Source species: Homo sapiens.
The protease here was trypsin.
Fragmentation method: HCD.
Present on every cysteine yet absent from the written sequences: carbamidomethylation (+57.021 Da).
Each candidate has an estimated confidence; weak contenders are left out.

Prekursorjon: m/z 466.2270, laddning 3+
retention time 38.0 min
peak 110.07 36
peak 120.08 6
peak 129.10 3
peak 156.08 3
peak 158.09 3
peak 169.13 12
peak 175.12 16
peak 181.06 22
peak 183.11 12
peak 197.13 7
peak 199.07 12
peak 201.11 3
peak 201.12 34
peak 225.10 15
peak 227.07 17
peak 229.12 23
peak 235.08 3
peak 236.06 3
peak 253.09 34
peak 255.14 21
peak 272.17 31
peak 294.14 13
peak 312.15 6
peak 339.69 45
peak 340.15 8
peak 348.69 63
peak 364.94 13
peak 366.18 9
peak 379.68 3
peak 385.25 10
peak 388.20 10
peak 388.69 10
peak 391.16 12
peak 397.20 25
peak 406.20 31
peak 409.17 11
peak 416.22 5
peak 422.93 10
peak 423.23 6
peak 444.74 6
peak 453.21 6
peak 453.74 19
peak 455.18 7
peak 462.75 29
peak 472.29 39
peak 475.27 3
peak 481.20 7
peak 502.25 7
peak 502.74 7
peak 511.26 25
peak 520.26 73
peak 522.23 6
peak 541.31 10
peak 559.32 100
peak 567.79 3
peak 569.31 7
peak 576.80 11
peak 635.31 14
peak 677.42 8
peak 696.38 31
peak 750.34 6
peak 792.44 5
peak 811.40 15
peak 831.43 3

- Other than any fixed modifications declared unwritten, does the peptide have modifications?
  Modifications to report: none.

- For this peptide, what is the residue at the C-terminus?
  Arginine, R.

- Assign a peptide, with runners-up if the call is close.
  1. EDLDLDHSSLPR (99%)

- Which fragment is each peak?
  110.07 (immonium H) | 158.09 (y(1)-NH3) | 175.12 (y(1)) | 183.11 (SL-H2O internal) | 201.12 (SL internal) | 225.10 (HS internal) | 227.07 (b(2)-H2O) | 229.12 (DL internal) | 253.09 (DH internal) | 255.14 (y(2)-NH3) | 272.17 (y(2)) | 339.69 (y(6)-H2O^2) | 340.15 (b(3)-H2O) | 348.69 (y(6)^2) | 366.18 (LDH internal) | 385.25 (y(3)) | 397.20 (y(7)-H2O^2) | 406.20 (y(7)^2) | 453.21 (LDHS internal) | 453.74 (y(8)-H2O^2) | 455.18 (b(4)-H2O) | 462.75 (y(8)^2) | 472.29 (y(4)) | 481.20 (DLDH internal) | 511.26 (y(9)-H2O^2) | 520.26 (y(9)^2) | 541.31 (y(5)-H2O) | 559.32 (y(5)) | 567.79 (y(10)-H2O^2) | 576.80 (y(10)^2) | 696.38 (y(6)) | 811.40 (y(7))

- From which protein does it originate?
  Polycystin-2 (PKD2, Q13563), residues 787 to 798.

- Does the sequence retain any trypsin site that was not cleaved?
  No missed cleavages.

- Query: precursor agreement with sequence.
  The calculated value is m/z 466.2283, and the resulting error is -2.8 ppm.

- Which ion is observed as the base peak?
  What appears at m/z 559.32 is y(5), namely the last 5 residues (SSLPR), charge 1+.